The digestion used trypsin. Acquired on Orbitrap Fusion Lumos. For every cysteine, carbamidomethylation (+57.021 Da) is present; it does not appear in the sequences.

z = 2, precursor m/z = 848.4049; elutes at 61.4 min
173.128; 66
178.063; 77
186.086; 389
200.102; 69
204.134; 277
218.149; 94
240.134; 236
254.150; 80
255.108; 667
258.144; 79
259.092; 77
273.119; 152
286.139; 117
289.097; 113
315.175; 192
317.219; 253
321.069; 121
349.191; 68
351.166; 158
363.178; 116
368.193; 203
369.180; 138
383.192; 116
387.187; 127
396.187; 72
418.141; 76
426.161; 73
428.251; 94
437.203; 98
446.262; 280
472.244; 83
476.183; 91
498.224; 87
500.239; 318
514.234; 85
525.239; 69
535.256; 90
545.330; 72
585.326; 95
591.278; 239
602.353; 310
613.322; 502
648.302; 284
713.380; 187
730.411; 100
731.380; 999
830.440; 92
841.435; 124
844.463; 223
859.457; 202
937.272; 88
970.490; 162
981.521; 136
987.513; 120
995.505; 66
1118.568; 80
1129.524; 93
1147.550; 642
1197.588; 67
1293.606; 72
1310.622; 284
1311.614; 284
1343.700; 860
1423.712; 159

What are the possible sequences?
NASLYCQEQGVELGK, confident

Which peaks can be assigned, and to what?
186.086 is b2+; 204.134 is y2+; 255.108 is b3-H2O+; 273.119 is b3+; 286.139 is internal-GVE; 289.097 is internal-CQ; 317.219 is y3+; 368.193 is b4-H2O+; 369.180 is b4-NH3+; 418.141 is internal-CQE; 428.251 is y4-H2O+; 446.262 is y4+; 545.330 is y5+; 585.326 is y6-NH3+; 602.353 is y6+; 713.380 is y7-NH3+; 730.411 is y7+; 841.435 is y8-H2O+; 859.457 is y8+; 970.490 is y9-NH3+; 987.513 is y9+; 1129.524 is y10-H2O+; 1147.550 is y10+; 1310.622 is y11+; 1423.712 is y12+
Further peaks fit a co-eluting peptide: EKEELAQTGTIPGAHHIPVGEMAK, 3+, precursor 848.44. Ions: 218.149 is y2+; 258.144 is b2+; 349.191 is y3+; 387.187 is b3+; 535.256 is y5+; 731.380 is y7+; 844.463 is y8+; 981.521 is y9+; 1343.700 is y13+